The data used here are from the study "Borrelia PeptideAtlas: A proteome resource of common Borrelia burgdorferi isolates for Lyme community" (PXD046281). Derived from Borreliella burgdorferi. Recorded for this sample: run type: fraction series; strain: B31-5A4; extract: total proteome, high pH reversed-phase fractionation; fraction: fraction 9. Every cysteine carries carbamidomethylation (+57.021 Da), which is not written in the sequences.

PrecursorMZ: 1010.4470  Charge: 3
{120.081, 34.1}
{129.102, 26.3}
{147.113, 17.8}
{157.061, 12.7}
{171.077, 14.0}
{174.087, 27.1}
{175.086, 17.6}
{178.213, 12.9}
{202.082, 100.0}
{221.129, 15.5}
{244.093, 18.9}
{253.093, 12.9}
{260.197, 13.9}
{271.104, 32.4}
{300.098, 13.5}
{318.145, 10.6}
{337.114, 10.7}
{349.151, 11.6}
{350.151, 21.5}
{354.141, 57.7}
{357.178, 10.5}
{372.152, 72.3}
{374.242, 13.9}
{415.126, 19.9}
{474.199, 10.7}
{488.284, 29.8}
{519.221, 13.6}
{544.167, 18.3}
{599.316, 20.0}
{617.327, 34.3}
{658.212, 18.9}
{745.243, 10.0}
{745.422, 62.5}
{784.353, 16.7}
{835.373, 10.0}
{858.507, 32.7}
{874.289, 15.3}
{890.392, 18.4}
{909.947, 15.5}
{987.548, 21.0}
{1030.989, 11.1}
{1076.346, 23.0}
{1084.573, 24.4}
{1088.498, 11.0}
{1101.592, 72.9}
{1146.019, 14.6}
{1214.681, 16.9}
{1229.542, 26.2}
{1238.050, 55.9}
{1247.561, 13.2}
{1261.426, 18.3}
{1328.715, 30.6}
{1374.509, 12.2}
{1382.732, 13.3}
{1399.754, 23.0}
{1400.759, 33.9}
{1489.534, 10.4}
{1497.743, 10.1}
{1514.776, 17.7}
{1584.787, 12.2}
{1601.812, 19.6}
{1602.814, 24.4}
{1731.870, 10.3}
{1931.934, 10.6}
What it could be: {"NSSTFW(ox)DDENSESDANINEIKENNLK": "99%"}
Mods: oxidation on W6
Chemical formula: C125H189N35O53
Calculated mass: 3028.3170 Da
Precursor error: +0.7 ppm
Observed mass: 3028.319 Da
Interpreted peaks: 120.081 = Imm-F, 129.102 = y1-18, 147.113 = y1, 174.087 = a2, 202.082 = b2, 244.093 = int. EN, 260.197 = y2, 271.104 = b3-18, 350.151 = int. FW(ox), 357.178 = int. INE, 372.152 = b4-18, 374.242 = y3, 488.284 = y4, 519.221 = b5-18, 599.316 = y5-18, 617.327 = y5, 745.422 = y6, 858.507 = y7, 987.548 = y8, 1030.989 = y18(2+), 1084.573 = y9-17, 1088.498 = y19(2+), 1101.592 = y9, 1146.019 = y20(2+), 1214.681 = y10, 1238.050 = y21-18(2+), 1328.715 = y11, 1382.732 = y12-17, 1399.754 = y12, 1400.759 = y12+i, 1497.743 = y13-17, 1514.776 = y13, 1584.787 = y14-17, 1601.812 = y14, 1602.814 = y14+i, 1931.934 = y17